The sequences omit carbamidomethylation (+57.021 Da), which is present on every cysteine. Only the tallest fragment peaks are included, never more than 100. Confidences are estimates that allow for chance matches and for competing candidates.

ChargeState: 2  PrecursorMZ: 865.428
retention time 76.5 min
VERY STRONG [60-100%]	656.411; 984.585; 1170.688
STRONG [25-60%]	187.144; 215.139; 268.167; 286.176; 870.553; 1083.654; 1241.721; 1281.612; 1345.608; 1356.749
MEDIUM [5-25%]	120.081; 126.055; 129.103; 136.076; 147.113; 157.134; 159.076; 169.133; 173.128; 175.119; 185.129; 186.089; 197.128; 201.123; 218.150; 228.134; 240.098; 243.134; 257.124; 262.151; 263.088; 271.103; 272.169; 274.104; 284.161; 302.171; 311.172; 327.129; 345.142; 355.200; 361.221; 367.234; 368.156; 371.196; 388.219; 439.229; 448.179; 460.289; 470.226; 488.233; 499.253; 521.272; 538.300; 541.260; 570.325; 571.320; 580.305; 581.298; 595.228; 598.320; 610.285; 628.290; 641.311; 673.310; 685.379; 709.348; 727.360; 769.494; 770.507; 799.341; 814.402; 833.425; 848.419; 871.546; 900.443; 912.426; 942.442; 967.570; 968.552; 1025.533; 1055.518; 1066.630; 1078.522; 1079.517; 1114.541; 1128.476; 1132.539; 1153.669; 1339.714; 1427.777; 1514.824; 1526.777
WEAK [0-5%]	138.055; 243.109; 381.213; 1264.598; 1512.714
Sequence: LEQQVPVNQVFGQDE - 75%
Fragment matches:
y2 263.09
y5 595.23
y10 1132.54
b2 243.13
b3 371.20
b4 499.25
b5 598.32
b12 1339.71
b5-H2O 580.31
b5-NH3 581.30
a2 215.14
a5 570.33
Imm-F 120.08

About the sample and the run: Organism(s): Homo sapiens. Sample details: material: cells; extract: anti-Flag immunoprecipitation. Protease: trypsin. Spectra from Q Exactive HF, fragmentation method HCD.